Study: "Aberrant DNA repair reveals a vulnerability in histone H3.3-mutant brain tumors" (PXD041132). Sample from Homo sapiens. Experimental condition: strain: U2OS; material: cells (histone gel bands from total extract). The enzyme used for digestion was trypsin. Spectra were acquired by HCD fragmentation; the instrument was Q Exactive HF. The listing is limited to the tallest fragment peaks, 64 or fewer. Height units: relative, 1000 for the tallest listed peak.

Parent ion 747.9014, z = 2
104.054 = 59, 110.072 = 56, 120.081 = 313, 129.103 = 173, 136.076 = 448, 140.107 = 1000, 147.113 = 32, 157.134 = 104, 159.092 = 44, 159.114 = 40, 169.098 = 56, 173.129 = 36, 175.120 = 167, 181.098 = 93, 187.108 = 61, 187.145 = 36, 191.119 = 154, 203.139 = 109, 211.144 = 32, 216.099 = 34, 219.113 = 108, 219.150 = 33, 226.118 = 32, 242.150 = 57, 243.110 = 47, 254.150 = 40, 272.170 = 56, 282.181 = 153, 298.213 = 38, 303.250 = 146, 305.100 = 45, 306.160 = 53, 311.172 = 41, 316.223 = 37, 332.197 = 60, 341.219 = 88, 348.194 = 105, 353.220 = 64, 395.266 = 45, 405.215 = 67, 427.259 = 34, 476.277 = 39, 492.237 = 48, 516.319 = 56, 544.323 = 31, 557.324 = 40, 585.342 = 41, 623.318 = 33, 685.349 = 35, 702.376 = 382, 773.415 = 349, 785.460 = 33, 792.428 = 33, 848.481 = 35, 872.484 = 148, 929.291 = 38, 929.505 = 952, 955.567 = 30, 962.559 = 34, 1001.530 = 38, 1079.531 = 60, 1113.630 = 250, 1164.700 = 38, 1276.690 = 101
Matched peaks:
104.05  imm M
120.08  imm F
136.08  imm Y
159.09  imm W
169.10  internal-AP
175.12  y(1)
191.12  a(2)
211.14  internal-PL
219.11  b(2)
242.15  internal-K[Propionyl]G
282.18  internal-APL
306.16  y(2)
341.22  internal-K[Propionyl]GV
348.19  internal-YK[Propionyl]
405.22  internal-YK[Propionyl]G
492.24  y(3)
557.32  y(9) 2+
623.32  b(5)
685.35  y(5)-NH3
702.38  y(5)
773.42  y(6)
872.48  y(7)
929.51  y(8)
1113.63  y(9)
1276.69  y(10)
Candidates, best first:
#1 AFYK[Propionyl]GVAPLWMR	high
Calculated monoisotopic mass: 1493.7853 Da
Precursor mass error: +2.0 ppm
Bond coverage: 9 of 11
Taxon: Homo sapiens
Observed mass: 1493.788 Da
Residues whose order the peaks leave open: A1-F2, P8-L9